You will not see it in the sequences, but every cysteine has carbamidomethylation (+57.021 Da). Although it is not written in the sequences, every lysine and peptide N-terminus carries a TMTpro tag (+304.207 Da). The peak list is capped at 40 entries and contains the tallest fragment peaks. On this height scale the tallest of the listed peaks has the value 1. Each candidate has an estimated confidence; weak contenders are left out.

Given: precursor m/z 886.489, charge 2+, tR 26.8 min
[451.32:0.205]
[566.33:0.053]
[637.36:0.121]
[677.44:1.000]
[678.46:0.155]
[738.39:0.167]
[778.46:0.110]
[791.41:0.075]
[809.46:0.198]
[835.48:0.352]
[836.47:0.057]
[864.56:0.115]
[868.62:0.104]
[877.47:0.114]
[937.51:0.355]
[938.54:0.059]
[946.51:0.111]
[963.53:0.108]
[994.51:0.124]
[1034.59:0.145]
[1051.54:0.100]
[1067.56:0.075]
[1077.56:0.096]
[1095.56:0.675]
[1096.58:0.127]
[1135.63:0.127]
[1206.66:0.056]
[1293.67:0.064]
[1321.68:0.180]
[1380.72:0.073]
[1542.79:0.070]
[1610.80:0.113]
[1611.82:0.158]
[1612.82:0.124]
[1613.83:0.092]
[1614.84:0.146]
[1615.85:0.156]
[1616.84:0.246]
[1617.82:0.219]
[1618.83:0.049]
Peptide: SSSATAQGTPEK - 99%
Elemental formula: C62[13C]14H128N16[15N]4O27 | Calculated mass: 1770.9609 Da | Matched intensity: 74% | From protein: Protein FAM210A (FAM210A, Q96ND0) | Protein positions: 97-108 | Organism: Homo sapiens | Precursor neutral mass: 1770.963 Da | Residues the ladder does not order: P10-E11
Fragment ions: [(451.32, "y1 or a2"), (566.33, "b3"), (637.36, "b4"), (677.44, "y3"), (678.46, "y3 isotope"), (738.39, "b5"), (778.46, "y4"), (791.41, "b6-H2O"), (809.46, "b6"), (835.48, "y5"), (836.47, "y5 isotope"), (877.47, "p-H2O++"), (937.51, "b7"), (938.54, "b7 isotope"), (946.51, "y6-NH3"), (963.53, "y6"), (994.51, "b8"), (1034.59, "y7"), (1067.56, "a9"), (1077.56, "b9-H2O"), (1095.56, "b9"), (1096.58, "b9 isotope"), (1135.63, "y8"), (1206.66, "y9"), (1321.68, "b11"), (1380.72, "y11")]

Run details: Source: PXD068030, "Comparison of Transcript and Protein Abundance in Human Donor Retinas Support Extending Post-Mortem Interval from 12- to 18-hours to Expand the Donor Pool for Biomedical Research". Material from Homo sapiens was analysed. Sample conditions: material: retina (macular punch inferior to fovea); mixed in multiplex: post-mortem interval 12 h and 18 h, 7 donors; fraction: high pH fraction 21% acetonitrile. For digestion, trypsin was used. Fragmentation was carried out by CID, with Orbitrap Eclipse as the instrument. Fragment m/z values are accurate only to about 0.5.